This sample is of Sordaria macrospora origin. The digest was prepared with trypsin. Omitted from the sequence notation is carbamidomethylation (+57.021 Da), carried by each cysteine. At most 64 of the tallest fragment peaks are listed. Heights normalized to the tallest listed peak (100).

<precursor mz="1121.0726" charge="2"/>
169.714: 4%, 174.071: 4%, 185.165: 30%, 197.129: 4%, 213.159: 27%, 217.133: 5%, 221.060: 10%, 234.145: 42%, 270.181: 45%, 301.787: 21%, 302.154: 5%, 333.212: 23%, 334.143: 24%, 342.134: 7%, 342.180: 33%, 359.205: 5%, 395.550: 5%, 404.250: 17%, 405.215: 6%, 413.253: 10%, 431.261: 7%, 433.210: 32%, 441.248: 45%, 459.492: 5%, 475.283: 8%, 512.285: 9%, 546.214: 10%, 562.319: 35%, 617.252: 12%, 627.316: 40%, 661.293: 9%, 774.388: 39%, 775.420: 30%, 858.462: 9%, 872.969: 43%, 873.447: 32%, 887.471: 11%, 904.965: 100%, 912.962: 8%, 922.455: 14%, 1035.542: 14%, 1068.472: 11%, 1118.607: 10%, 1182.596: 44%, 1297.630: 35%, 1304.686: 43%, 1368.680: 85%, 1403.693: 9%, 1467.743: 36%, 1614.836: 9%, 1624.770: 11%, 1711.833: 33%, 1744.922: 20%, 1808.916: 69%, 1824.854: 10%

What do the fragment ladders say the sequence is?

The precursor sits at m/z 1121.0726 with charge 2+, so the neutral mass is 2240.131 Da.

The y ions, taken from the C-terminus, build up from water plus a proton (19.018):
y2 234.145: +215.127 = a gap that could be K + S
y3 333.212: +99.067 = V
y4 404.250: +71.038 = A
y5 475.283: +71.033 = A
y6 562.319: +87.036 = S
y 775.420: +213.101 = a gap that could be N + V
y 922.455: +147.035 = M(+15.99)
y 1035.542: +113.087 = L/I
y 1182.596: +147.054 = F
y 1297.630: +115.034 = D
y 1368.680: +71.050 = A
y 1467.743: +99.063 = V
y 1808.916: +341.173 = an unread stretch
End of the y ladder to MH+: 432.22 = an unread stretch

b fragments, read from the N-terminus, starting with one proton (1.007):
b2 213.159: +212.152 = a gap that could be L/I + V
b3 270.181: +57.022 = G
b4 433.210: +163.029 = M(+31.99)
b6 627.316: +194.106 = possibly P + P
b7 774.388: +147.072 = F
b8 873.447: +99.059 = V

Combined: {212.152}GM(diox){194.106}FVADFLM(ox){213.101}SAAV{215.127}. These steps give only the mass of each gap. Mass does not tell L from I, so L stands for either.

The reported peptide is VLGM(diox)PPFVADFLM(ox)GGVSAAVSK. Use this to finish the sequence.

Gap 212.152 -> VL (212.152)
Gap 194.106 -> PP (194.106)
Gap 213.101 -> GGV (213.111)
Gap 215.127 -> SK (215.127)
Peptide mass: 2240.122 Da (calculated).

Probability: 90%
Peak identities:
185.17	a2+
213.16	b2+
221.06	int(GM(diox))
234.15	y2+
270.18	b3+
333.21	y3+
334.14	int(LGM(diox))
342.18	int(PPF)
404.25	y4+
405.22	a4+
433.21	b4+
441.25	int(PPFV)
475.28	y5+
512.29	int(PPFVA)
562.32	y6+
627.32	b6+
774.39	b7+
775.42	y9+
858.46	y10-CH4SO+
872.97	y18-CH4SO++
873.45	b8+
904.97	y18++
922.46	y10+
1035.54	y11+
1182.60	y12+
1297.63	y13+
1304.69	y14-CH4SO+
1368.68	y14+
1467.74	y15+
1614.84	y16+
1744.92	y18-CH4SO+
1808.92	y18+